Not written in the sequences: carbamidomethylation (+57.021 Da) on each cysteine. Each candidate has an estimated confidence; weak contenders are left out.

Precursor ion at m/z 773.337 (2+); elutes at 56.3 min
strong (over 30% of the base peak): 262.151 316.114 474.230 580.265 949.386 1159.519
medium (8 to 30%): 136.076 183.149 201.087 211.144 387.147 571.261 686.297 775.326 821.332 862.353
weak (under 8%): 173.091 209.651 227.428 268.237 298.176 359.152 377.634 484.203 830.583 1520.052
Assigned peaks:
262.15	y2
474.23	y4
775.33	y7
862.35	y8
949.39	y9
1159.52	y11
580.27	y11++
201.09	b2
316.11	b3
387.15	b4
484.20	b5
571.26	y11-H2O++
173.09	a2
183.15	int PL-CO
211.14	int PL
298.18	int PLS
Suggested sequence: AEDAPLSSGEDPN[+0.9840]SR (prob. 99%)
Formula: C61H96N18O29; Monoisotopic mass: 1544.6591 Da; Share of listed intensity explained: 87%; Backbone bonds with an ion: 9 of 14; Source protein: Specifically androgen-regulated gene protein (SARG, Q9BW04); Position in protein: 275-289

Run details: The sample under study is from Homo sapiens. Recorded for this sample: material: colorectal tissue, microdissected cells (FFPE); clinical group: cancer. The proteins were cleaved with trypsin. Fragmented using HCD.